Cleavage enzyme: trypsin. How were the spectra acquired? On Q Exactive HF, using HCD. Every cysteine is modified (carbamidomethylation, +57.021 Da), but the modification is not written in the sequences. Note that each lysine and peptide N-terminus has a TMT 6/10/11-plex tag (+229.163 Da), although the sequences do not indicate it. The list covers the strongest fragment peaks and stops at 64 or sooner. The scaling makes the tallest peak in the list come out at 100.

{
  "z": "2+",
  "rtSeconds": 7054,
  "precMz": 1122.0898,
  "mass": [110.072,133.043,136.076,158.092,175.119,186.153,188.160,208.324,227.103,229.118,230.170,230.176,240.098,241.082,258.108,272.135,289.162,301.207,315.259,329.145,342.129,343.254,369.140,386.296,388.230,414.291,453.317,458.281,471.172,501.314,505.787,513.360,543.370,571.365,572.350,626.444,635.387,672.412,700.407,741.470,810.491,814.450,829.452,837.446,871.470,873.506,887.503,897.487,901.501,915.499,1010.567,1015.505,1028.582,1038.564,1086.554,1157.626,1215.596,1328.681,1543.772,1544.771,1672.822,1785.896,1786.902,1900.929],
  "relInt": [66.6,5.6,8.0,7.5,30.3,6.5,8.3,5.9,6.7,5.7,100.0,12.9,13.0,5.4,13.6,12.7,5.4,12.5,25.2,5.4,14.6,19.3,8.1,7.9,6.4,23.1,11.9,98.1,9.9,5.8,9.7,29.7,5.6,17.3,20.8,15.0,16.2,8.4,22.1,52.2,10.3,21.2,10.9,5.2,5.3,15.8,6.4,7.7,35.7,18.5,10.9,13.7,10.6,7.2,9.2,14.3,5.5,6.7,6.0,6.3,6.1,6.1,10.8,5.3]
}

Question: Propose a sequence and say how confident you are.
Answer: IDLENTLEQEQEALVNR
Confidence in the match: secure, 99%

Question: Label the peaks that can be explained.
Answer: y_1 (175.119); y_2 (289.162); y_3 (388.230); y_4 (501.314); y_5 (572.350); y_7 (829.452); y_9 (1086.554); y_10 (1215.596); y_11 (1328.681); y_13 (1543.772); y_14 (1672.822); y_15 (1785.896); y_16 (1900.929); b_1 (343.254); b_2 (458.281); b_3 (571.365); b_4 (700.407); b_5 (814.450); b_6 (915.499); b_7 (1028.582); b_8 (1157.626); y_1-NH3 (158.092); y_2-NH3 (272.135); b_6-H2O (897.487); b_7-H2O (1010.567); a_1 (315.259); a_3 (543.370); a_4 (672.412); a_6 (887.503); internal DL (229.118); internal EQ-H2O (240.098); internal EQ (258.108); internal QEA (329.145); cleaved tag (230.170); y_13 isotope (1544.771); y_15 isotope (1786.902)
Another precursor seems to contribute: ALVLDCHYPEDEVGQEDEAESDIFSIR (3+, m/z 1122.53): b_2 (414.291); b_3 (513.360); b_4 (626.444); y_5 (635.387); b_5 (741.470); y_7 (837.446); b_6 (901.501); b_7 (1038.564)